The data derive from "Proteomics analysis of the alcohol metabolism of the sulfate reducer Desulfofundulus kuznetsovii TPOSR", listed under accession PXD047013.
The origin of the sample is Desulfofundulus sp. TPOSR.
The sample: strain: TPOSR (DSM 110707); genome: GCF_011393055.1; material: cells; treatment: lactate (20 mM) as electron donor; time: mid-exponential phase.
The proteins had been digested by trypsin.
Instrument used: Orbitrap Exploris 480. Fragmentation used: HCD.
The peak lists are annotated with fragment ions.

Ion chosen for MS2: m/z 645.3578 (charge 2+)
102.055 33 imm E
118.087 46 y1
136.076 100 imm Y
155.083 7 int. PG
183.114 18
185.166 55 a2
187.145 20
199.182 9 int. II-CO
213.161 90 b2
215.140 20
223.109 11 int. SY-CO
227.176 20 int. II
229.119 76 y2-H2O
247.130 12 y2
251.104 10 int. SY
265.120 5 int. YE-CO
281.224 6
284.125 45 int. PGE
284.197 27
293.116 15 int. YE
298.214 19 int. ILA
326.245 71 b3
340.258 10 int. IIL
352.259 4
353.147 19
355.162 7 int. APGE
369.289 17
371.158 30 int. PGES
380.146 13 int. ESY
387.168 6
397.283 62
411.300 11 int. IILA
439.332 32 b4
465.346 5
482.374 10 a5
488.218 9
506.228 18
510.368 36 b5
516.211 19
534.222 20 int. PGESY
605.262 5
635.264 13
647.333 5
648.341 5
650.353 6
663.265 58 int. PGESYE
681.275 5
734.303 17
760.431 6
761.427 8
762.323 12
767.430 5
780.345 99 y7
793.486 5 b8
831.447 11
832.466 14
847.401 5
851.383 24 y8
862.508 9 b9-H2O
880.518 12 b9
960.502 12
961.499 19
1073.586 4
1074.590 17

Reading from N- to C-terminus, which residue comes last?
That is valine (V).

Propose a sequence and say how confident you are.
VIILAPGESYEV (prob. 0.99)

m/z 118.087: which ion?
The peak at m/z 118.087 is y1: the last residue (V), charge 1+.